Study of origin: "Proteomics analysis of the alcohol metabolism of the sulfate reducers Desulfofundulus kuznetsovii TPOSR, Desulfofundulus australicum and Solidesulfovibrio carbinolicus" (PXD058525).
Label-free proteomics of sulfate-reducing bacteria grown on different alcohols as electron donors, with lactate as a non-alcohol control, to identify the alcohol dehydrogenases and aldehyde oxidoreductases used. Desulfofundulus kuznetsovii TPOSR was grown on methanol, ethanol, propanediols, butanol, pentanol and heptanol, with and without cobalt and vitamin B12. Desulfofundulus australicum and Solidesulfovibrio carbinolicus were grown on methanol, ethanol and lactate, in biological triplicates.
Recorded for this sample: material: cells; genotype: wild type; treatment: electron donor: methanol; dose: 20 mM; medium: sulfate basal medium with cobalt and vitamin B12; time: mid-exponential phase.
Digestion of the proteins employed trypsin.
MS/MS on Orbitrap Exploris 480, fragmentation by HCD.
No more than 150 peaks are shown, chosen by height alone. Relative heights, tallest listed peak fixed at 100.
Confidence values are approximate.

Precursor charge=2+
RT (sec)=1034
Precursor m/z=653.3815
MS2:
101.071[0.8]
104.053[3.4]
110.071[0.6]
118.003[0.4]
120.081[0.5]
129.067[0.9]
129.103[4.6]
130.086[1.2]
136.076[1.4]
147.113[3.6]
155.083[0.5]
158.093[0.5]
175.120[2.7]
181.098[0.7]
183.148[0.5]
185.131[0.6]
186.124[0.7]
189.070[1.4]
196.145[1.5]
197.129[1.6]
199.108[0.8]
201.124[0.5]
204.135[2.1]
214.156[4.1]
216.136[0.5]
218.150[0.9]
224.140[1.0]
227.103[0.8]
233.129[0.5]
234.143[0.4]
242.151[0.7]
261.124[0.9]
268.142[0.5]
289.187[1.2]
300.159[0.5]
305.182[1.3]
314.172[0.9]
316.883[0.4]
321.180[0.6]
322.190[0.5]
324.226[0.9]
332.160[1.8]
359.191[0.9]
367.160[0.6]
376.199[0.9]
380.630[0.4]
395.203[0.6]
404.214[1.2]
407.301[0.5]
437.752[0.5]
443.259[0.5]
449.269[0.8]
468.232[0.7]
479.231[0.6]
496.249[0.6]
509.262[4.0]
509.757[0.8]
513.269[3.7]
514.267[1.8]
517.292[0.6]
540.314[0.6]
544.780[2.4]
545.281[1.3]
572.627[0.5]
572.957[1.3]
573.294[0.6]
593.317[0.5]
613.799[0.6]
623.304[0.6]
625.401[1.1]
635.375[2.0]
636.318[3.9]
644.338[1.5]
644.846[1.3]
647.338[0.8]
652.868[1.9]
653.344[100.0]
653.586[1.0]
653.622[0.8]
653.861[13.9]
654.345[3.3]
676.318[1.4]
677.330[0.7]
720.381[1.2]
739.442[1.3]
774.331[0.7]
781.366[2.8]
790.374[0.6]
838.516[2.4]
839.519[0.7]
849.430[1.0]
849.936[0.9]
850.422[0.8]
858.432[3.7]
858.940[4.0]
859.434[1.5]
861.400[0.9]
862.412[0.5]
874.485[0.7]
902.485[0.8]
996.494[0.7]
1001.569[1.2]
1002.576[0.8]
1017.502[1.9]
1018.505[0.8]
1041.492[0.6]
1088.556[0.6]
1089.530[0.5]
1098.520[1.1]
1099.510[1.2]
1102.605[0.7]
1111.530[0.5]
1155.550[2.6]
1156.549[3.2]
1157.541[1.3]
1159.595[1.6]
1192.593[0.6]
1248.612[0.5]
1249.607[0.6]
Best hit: LVRDGVVVYTGK
Assignment confidence: high, 90%
Modified residues: none
Calculated monoisotopic mass: 1304.7452 Da
Bond coverage: 5 of 11
Protein: Translation initiation factor IF-2 (infB, A0A4P6HNW6)
Location: 909-920
Measured neutral mass: 1304.748 Da
Annotation: 129.103: y1-H2O, 130.086: y1-NH3, 136.076: Imm-Y, 147.113: y1, 186.124: y2-H2O, 204.135: y2, 305.182: y3, 739.442: b7, 838.516: b8, 839.519: b8+i, 1001.569: b9, 1002.576: b9+i, 1102.605: b10